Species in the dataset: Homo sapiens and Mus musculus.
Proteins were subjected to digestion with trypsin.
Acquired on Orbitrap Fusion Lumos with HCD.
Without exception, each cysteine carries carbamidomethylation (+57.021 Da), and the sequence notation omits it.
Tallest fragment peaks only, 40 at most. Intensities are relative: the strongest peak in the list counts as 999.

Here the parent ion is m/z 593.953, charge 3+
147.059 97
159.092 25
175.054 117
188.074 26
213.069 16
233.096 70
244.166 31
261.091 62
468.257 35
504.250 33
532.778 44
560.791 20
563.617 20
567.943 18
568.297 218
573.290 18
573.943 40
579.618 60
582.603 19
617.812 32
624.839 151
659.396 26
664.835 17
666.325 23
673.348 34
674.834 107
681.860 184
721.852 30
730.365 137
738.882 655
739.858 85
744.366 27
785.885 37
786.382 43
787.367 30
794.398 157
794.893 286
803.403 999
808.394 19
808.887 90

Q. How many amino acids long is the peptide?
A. The peptide has 14 residues.

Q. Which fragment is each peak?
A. 659.396 (y5), 468.257 (y7++ +FE), 532.778 (y8++ +E), 568.297 (y9++ +A), 624.839 (y10++ +L), 681.860 (y11++ +N), 738.882 (y12++ +N), 803.403 (y13++ +E), 175.054 (b1 +[Carbamyl]-M), 673.348 (y11-NH3++), 730.365 (y12-NH3++), 794.398 (y13-H2O++), 794.893 (y13-NH3++), 147.059 (a1)

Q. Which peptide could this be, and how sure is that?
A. [Carbamyl]-MENNLAEFERRAEK
Confidence: probable
Other candidates: none close

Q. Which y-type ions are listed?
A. y5, y7, y8, y9, y10, y11, y12 and y13.